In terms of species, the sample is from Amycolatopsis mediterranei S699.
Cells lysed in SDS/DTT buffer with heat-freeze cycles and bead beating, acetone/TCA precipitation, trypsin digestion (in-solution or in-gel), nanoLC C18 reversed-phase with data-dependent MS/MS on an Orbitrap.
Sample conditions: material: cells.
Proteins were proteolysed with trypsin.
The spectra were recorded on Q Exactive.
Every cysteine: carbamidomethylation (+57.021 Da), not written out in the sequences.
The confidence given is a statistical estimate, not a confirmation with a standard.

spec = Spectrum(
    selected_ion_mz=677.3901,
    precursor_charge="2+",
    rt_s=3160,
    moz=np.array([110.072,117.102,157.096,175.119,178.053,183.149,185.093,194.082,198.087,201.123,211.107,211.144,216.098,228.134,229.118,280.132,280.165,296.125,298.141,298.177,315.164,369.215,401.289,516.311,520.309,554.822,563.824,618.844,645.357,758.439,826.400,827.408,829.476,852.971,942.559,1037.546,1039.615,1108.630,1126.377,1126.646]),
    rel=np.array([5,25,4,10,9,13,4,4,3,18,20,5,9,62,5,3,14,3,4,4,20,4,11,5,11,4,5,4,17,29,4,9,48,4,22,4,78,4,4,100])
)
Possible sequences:
1) VQSPLALEDLLR (firm)
Formula: C60H104N16O19; Calculated mass: 1352.7664 Da; Precursor error: -0.5 ppm; Explained intensity: 88%; Protein: Lrp/AsnC family transcriptional regulator (RAM_24800, A0A9R0UA72); Position in protein: 113-124; Species: Amycolatopsis mediterranei
Annotation: internal SP-28 (157.096) | y1 (175.119) | internal PL-28 (183.149) | internal SP (185.093) | internal QS-18 (198.087) | internal DL-28 (201.123) | b2-17 (211.107) | internal PL (211.144) | internal QS (216.098) | b2 (228.134) | internal DL (229.118) | internal SPL-18 (280.165) | b3-17 (298.141) | internal SPL (298.177) | b3 (315.164) | internal SPLA (369.215) | y3 (401.289) | y4 (516.311) | y9^2 (520.309) | y10-18^2 (554.822) | y10^2 (563.824) | y11-18^2 (618.844) | y5 (645.357) | y6 (758.439) | y7 (829.476) | y8 (942.559) | y9 (1039.615) | y10-18 (1108.630) | y10 (1126.646)